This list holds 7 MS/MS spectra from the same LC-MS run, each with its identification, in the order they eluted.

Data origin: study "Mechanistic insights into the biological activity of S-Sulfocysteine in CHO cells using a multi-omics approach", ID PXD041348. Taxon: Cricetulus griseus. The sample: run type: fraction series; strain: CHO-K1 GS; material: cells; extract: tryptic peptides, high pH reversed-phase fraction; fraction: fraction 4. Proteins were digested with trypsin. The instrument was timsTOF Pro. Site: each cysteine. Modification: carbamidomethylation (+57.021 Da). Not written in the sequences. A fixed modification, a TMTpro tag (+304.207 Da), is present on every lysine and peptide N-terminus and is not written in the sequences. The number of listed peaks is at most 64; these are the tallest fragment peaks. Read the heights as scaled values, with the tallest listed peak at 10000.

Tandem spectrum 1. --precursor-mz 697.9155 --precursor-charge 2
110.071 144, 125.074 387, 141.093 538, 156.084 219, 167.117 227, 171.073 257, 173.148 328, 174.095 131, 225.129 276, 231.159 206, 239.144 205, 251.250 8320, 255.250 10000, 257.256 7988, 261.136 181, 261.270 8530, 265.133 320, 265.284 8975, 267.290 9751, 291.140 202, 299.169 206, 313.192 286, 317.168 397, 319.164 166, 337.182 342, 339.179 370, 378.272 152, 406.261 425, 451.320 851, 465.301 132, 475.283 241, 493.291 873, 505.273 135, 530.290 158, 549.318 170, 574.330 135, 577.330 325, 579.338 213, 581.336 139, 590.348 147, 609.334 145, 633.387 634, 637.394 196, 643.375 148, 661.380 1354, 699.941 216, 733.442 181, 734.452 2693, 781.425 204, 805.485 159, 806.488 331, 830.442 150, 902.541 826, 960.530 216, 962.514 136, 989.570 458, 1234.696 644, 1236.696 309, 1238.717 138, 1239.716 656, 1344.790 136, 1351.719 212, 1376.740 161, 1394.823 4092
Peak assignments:
y1: 451.320
y2: 637.394
y3: 734.452
y4: 805.485
y5: 902.541
y6: 989.570
b1: 406.261
b2: 493.291
b3: 590.348
b4: 661.380
b2-H2O: 475.283
b4-H2O: 643.375
a1: 378.272
a2: 465.301
a4: 633.387
precursor: 1394.823
Proposed peptides:
  TSPAPWK | 90%

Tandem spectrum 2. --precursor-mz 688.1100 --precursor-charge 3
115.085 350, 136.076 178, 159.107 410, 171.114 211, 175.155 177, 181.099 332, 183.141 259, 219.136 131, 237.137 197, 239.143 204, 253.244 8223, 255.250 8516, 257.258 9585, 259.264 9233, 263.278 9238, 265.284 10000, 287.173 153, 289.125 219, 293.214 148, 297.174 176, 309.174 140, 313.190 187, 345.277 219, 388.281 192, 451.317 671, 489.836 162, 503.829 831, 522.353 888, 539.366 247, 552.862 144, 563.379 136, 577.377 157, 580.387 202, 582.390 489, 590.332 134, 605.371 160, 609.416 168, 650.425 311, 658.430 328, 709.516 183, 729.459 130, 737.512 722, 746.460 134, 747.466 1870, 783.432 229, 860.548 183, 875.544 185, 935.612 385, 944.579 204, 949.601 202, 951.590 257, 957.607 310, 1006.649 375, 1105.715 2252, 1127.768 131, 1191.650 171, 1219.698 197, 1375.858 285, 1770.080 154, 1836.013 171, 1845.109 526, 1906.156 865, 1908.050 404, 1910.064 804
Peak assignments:
y1: 451.317
y2: 522.353
y4: 747.466
y5: 860.548
y6: 957.607
b1: 737.512
b3: 935.612
b4: 1006.649
b4++: 503.829
b5: 1105.715
b7++: 658.430
y4-H2O: 729.459
a1: 709.516
Proposed peptides:
  KPTAVPLPQAK | 90%

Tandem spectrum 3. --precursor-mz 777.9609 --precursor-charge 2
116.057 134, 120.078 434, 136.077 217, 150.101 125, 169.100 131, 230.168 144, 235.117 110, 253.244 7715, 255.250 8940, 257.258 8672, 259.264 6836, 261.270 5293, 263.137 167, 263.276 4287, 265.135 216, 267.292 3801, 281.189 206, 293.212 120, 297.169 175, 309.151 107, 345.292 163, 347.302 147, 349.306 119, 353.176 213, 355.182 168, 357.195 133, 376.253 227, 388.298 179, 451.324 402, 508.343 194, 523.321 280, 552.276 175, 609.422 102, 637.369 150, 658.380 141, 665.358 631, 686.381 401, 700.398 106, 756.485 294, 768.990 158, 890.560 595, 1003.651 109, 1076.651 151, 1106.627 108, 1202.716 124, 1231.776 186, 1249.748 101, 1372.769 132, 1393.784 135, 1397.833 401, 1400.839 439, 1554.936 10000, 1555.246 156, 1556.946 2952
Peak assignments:
y1: 451.324
y2: 508.343
y6: 890.560
y7: 1003.651
b2: 552.276
b3: 665.358
a3: 637.369
Proposed peptides:
  CSLPATLGK | 90%

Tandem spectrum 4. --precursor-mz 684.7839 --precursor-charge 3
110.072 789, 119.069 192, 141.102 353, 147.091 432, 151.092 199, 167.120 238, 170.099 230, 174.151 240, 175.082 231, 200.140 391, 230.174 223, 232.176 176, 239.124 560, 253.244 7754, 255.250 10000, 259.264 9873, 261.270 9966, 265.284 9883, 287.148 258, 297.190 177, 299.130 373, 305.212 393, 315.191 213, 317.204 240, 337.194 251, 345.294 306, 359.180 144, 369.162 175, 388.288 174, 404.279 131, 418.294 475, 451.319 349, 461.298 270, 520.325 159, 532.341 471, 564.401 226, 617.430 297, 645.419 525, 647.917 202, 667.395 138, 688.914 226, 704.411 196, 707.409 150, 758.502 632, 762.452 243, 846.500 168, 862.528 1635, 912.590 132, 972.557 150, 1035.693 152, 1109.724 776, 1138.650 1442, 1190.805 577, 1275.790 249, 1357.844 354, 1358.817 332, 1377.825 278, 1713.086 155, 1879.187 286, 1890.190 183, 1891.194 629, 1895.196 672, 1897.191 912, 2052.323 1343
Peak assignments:
y1: 451.319
y2: 564.401
y5: 862.528
y6++: 647.917
b1: 418.294
b2: 532.341
b3: 645.419
b4: 758.502
b5: 1190.805
b7-NH3: 1357.844
a3: 617.430
precursor: 2052.323
intact tag: 305.212
Proposed peptides:
  INLIKPSNLK | 90%

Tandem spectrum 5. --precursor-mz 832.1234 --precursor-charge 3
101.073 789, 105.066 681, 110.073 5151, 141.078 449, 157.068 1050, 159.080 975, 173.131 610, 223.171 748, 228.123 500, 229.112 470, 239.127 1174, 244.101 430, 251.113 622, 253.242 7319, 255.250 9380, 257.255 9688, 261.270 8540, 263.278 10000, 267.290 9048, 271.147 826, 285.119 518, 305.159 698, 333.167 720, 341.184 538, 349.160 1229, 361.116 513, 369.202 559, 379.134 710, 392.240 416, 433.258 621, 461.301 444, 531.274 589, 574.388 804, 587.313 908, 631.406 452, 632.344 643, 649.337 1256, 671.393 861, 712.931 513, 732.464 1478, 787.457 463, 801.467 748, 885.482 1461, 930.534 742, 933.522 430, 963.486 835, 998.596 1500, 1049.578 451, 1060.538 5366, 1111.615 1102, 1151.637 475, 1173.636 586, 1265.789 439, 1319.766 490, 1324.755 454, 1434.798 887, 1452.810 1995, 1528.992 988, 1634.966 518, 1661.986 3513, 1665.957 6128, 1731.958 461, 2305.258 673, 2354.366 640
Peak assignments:
y5: 649.337
y8: 963.486
y9: 1060.538
y10: 1173.636
y10++: 587.313
b2: 461.301
b3: 574.388
b4: 631.406
b5: 732.464
b12: 1434.798
b6-H2O: 801.467
b7-NH3: 930.534
Proposed peptides:
  VGLGTSQSSSLLPSQVPFETR | 90%

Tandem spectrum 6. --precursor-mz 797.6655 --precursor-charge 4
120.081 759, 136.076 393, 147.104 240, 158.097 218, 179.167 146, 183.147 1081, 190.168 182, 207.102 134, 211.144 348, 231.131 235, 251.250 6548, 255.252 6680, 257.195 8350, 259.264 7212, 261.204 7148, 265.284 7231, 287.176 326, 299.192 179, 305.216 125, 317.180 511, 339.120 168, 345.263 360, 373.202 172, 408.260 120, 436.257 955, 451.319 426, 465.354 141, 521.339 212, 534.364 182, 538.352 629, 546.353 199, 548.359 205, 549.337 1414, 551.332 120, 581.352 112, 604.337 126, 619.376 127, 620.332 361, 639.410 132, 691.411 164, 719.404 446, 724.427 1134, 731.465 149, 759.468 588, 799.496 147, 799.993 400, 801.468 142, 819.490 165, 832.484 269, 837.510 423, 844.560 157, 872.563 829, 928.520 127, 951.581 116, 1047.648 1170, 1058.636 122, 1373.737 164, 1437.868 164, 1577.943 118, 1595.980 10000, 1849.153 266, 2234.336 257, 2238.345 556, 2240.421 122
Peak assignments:
y1: 451.319
y2: 538.352
b4: 620.332
b5: 719.404
b6: 832.484
immonium F: 120.081
intact tag: 305.216
Proposed peptides:
  NGSGVIFGQTSNTFTFADLAESTSK | 90%
Further peaks fit a co-eluting peptide: MLPLIWSK, charge 2, m/z 798.49; its peaks: b2 549.337, y3 724.427, y4 837.510, b5 872.563, y6 1047.648, b6 1058.636

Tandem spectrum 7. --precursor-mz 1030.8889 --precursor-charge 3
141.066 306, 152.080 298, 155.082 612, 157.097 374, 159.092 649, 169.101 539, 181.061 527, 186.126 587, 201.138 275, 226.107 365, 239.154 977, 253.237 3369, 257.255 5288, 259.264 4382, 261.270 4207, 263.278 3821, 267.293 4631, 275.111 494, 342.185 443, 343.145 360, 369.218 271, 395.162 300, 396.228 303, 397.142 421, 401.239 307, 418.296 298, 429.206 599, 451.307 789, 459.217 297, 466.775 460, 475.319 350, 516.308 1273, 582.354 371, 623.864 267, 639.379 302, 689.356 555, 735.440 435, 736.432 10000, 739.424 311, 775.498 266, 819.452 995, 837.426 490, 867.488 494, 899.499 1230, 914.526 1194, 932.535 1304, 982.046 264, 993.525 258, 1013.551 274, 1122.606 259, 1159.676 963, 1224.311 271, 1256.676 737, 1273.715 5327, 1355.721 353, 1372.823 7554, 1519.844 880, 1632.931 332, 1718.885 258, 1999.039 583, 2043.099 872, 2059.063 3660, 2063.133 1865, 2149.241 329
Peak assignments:
y2: 582.354
y3: 639.379
y4: 736.432
y5: 899.499
y13: 1718.885
b2: 475.319
b5: 819.452
b6: 932.535
b8: 1159.676
b9: 1273.715
b11: 1519.844
b12: 1632.931
b6-H2O: 914.526
b9-NH3: 1256.676
b17-H2O: 2043.099
Proposed peptides:
  AVQDTLVQNVFLTGGNVMYPGMK | 99%